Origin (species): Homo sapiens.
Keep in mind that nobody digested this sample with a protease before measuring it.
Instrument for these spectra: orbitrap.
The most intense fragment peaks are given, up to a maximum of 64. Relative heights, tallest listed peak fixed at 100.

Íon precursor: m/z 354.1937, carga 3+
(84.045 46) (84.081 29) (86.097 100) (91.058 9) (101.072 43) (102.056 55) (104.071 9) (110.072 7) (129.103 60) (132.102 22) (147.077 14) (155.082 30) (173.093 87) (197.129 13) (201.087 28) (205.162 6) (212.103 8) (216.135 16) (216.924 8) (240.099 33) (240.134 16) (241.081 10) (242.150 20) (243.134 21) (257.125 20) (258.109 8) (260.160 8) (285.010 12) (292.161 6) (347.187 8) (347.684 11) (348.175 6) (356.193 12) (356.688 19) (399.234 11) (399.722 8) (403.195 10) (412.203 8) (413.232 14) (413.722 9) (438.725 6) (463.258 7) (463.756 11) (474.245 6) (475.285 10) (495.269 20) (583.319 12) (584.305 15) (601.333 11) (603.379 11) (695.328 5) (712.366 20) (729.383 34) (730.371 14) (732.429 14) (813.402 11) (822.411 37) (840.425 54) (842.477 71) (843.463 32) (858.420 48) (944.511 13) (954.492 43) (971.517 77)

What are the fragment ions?
- y1+, 132.102
- y2+, 260.160
- y4+, 475.285
- y5+, 603.379
- y6+, 732.429
- y8++, 495.269
- b2+, 201.087
- y2-H2O+, 242.150
- y2-NH3+, 243.134
- y7-H2O+, 842.477
- y7-NH3+, 843.463
- y8-H2O+, 971.517
- a2+, 173.093
- imm E-H2O, 84.045
- imm K-NH3, 84.081
- imm L/I, 86.097
- imm Q, 101.072
- imm E, 102.056

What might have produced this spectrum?
AEQEKSKQI [confident]

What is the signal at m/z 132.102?
The signal at m/z 132.102 is annotated y1+: the last residue (I), charge 1+.